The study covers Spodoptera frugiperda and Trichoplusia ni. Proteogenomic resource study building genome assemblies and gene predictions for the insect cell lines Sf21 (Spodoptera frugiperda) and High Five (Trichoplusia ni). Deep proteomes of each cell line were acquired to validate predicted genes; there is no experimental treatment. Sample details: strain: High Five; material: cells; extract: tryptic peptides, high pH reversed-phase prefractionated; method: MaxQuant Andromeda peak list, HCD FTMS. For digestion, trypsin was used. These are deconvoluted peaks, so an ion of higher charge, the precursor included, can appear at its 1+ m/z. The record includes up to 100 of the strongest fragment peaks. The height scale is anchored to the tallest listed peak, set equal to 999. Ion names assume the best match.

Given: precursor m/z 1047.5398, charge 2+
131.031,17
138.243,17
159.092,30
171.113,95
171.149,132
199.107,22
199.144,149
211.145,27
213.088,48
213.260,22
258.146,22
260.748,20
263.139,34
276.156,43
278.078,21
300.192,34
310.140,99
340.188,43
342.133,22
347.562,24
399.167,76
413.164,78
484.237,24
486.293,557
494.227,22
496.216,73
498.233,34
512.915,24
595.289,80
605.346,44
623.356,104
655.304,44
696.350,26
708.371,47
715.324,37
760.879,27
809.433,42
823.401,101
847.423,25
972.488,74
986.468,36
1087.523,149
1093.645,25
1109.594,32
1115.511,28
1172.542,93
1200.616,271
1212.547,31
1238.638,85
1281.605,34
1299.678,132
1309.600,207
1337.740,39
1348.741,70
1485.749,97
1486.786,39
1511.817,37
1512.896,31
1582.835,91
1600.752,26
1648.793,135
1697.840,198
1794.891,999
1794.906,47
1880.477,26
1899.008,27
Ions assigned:
mz,ion
276.156,y2
486.293,y4
623.356,y5
809.433,y6
972.488,y7
1087.523,y8
1200.616,y9
1299.678,y10
1485.749,y11
1697.840,y13
1794.891,y14
199.144,b2
300.192,b3
258.146,y2-18
605.346,y5-18
171.149,a2
171.113,TP-28 internal
199.107,TP internal
211.145,PL internal
213.088,PD internal
310.140,PPD internal
340.188,PLE internal
399.167,PDW internal
498.233,PDWV internal
595.289,PPDWV internal
708.371,PPDWVI internal
159.092,imm(W)
Sequence: VVTPPDWVIDYWHPLEK
Certainty: firm, 99%
PTMs: none; Elemental formula: C102H144N22O26; Monoisotopic mass: 2093.0622 Da; Matched intensity: 67%; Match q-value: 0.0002; Residues the ladder does not order: P5-D6, P14-L15, E16-K17